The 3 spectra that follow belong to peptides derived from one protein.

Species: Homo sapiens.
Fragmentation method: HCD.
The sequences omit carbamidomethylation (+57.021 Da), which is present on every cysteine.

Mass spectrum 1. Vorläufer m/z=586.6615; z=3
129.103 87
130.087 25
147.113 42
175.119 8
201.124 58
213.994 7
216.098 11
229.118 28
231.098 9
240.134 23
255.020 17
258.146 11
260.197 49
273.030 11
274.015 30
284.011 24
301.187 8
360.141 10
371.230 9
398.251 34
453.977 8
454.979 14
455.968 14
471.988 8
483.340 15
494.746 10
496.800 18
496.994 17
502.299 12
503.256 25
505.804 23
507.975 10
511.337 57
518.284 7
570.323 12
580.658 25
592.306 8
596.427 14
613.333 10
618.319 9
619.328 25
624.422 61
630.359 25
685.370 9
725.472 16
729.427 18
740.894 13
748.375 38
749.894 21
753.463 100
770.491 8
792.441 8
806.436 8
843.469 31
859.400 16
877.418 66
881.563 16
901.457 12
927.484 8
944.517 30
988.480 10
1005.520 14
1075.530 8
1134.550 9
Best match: RQIILEKEETEELK 0.99
Annotation: y(1)-H2O 129.103, y(1)-NH3 130.087, y(1) 147.113, ET internal 231.098, EK-H2O internal 240.134, EK internal 258.146, y(2) 260.197, EET internal 360.141, y(3)-H2O 371.230, b(3) 398.251, a(4) 483.340, y(8)-NH3++ 494.746, b(8)-H2O++ 496.800, y(8)++ 503.256, b(8)++ 505.804, b(4) 511.337, y(4) 518.284, b(9)++ 570.323, prec-H2O+++ 580.658, a(5) 596.427, y(5) 619.328, b(5) 624.422, b(11)++ 685.370, a(6) 725.472, b(12)-H2O++ 740.894, y(6) 748.375, b(12)++ 749.894, b(6) 753.463, y(13)-H2O++ 792.441, b(13)++ 806.436, y(7)-H2O 859.400, y(7) 877.418, b(7) 881.563, y(8)-NH3 988.480, y(8) 1005.520, y(9) 1134.550

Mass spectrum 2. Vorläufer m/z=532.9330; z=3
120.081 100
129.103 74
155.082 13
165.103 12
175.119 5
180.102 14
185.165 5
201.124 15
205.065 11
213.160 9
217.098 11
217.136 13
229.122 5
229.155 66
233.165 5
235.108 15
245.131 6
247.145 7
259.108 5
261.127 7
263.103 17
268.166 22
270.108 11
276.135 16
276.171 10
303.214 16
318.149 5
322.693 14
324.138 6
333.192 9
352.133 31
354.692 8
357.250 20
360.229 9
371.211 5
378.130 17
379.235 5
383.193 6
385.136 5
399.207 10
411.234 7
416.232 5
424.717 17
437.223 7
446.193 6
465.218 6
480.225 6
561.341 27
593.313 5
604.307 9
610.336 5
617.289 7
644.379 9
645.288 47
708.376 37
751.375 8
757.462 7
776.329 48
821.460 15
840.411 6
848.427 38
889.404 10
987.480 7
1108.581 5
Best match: FDDPGLMLM(ox)GFKPL 0.99
Annotation: F immonium 120.081, PG internal 155.082, M(ox)G internal 205.065, LM-CO internal 217.136, y(2) 229.155, a(2) 235.108, LM internal 245.131, LM(ox) internal 261.127, b(2) 263.103, PGL internal 268.166, DPG internal 270.108, FK internal 276.171, LM(ox)G internal 318.149, y(6)-CH4SO++ 322.693, GFK internal 333.192, M(ox)GF internal 352.133, y(6)++ 354.692, y(3) 357.250, b(3) 378.130, y(7)-CH4SO++ 379.235, DPGL internal 383.193, DDPG internal 385.136, PGLM internal 399.207, y(7)++ 411.234, LM(ox)GF internal 465.218, M(ox)GFK internal 480.225, y(5) 561.341, y(11)++ 610.336, y(6)-CH4SO 644.379, b(6) 645.288, y(6) 708.376, y(7)-CH4SO 757.462, b(7) 776.329, y(7) 821.460

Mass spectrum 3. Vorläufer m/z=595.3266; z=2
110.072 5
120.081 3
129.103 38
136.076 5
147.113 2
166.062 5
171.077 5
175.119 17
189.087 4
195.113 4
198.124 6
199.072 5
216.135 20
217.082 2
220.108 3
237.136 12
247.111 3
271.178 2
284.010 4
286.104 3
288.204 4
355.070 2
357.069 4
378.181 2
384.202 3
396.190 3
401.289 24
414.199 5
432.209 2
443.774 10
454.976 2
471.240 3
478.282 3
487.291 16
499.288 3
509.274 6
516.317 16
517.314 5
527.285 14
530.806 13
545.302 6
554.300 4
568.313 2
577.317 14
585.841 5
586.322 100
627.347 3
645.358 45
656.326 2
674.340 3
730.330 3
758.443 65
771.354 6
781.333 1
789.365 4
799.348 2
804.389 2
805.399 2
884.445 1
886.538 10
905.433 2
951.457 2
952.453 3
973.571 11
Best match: ESSKLEDLLR 0.99
Annotation: y(1) 175.119, a(2) 189.087, SK-H2O internal 198.124, b(2)-H2O 199.072, SK internal 216.135, b(2) 217.082, y(2)-NH3 271.178, b(3)-H2O 286.104, y(2) 288.204, y(3) 401.289, b(4)-H2O 414.199, b(4) 432.209, y(7)++ 443.774, y(8)-H2O++ 478.282, y(8)++ 487.291, y(4)-NH3 499.288, y(4) 516.317, b(5)-H2O 527.285, y(9)++ 530.806, prec-H2O++ 586.322, y(5)-H2O 627.347, y(5) 645.358, b(6)-H2O 656.326, b(6) 674.340, y(6) 758.443, b(7)-H2O 771.354, b(7) 789.365, b(8)-H2O 884.445, y(7) 886.538, y(8) 973.571

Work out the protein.
X-ray repair cross-complementing protein 6 (XRCC6, P12956).

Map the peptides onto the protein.
ESSKLEDLLR (235-244), RQIILEKEETEELK (325-338), FDDPGLMLMGFKPL (340-353).

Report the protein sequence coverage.
They cover 38 of 609 residues (6%).